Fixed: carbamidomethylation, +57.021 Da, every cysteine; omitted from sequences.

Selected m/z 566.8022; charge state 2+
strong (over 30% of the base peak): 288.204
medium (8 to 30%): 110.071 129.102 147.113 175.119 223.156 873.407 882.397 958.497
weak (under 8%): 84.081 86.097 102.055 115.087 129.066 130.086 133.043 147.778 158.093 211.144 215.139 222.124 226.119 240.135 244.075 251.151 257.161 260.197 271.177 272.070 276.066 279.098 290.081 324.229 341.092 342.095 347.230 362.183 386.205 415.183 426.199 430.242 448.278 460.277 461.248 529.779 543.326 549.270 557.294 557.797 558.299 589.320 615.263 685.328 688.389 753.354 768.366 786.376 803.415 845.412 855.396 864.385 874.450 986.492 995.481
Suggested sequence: not identified
Observed mass: 1131.590 Da

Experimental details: The sample originates from Borreliella burgdorferi. Recorded for this sample: run type: fraction series; strain: B31-5A4; extract: total proteome, high pH reversed-phase fractionation; fraction: fraction 6.